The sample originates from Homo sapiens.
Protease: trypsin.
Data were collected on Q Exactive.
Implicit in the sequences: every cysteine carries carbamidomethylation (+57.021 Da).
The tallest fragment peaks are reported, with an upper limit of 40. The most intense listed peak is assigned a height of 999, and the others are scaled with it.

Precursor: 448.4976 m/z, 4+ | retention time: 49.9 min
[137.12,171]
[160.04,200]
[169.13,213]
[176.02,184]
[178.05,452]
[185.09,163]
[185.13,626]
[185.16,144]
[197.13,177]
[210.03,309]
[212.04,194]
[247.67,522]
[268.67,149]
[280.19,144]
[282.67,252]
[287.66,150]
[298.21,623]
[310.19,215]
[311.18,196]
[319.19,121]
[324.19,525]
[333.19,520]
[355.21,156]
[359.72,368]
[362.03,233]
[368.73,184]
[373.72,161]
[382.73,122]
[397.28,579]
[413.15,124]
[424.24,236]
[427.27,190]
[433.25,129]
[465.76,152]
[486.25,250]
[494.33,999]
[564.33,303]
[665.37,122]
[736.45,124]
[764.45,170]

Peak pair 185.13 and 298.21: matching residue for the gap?
That is a gap of 113.08, so it matches leucine or isoleucine (L/I) (residue mass 113.08).

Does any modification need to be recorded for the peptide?
Yes, the peptide has a heavy SILAC label on R1 and a heavy SILAC label on R15.

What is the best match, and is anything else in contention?
R(+10)IFHTVTTTDDPVIR(+10)
Conf.: confident, 99%

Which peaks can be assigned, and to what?
169.13 (PV-CO internal); 185.13 (y1); 197.13 (PV internal); 247.67 (y4 2+); 282.67 (b4 2+); 298.21 (y2); 324.19 (b5-H2O 2+); 333.19 (b5 2+); 373.72 (b6-H2O 2+); 382.73 (b6 2+); 397.28 (y3); 424.24 (b7-H2O 2+); 427.27 (b3); 433.25 (b7 2+); 494.33 (y4); 564.33 (b4); 665.37 (b5); 736.45 (a6); 764.45 (b6)